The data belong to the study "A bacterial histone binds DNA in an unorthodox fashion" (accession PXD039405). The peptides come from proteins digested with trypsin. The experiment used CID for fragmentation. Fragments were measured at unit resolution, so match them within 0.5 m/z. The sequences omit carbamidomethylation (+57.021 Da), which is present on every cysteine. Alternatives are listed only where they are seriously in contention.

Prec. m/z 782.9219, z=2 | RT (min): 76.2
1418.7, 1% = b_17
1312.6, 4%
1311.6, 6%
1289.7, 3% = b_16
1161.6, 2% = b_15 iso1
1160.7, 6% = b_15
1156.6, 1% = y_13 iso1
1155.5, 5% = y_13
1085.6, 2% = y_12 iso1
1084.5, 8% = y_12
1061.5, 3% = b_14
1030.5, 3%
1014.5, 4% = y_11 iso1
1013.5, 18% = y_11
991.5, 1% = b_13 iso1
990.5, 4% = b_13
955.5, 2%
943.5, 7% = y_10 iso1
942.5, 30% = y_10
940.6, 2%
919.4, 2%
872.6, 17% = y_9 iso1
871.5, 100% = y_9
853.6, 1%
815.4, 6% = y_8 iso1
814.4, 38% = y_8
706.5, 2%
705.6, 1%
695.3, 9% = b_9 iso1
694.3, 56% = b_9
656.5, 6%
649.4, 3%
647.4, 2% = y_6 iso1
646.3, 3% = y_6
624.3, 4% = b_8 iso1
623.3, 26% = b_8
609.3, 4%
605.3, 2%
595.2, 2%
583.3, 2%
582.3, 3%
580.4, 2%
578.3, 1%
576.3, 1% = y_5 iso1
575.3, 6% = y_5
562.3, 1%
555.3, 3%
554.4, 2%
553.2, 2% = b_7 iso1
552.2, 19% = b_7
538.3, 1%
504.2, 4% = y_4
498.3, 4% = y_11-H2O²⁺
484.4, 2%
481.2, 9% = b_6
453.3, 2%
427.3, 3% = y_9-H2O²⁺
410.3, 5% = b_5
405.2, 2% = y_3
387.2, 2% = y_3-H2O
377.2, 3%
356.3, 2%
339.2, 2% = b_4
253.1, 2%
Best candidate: AAPVAAAAAGPAAAVEEK
Reliability: 0.99
Bond coverage: 13 of 17; Protein match: Large ribosomal subunit protein bL12 (rplL, Q6MJ06); Residues: 36-53; Organism: Bdellovibrio bacteriovorus; Measured neutral mass: 1563.829 Da; Cleavage: one end was not made by the enzyme; Residues the ladder does not order: A1-V4, P11-A12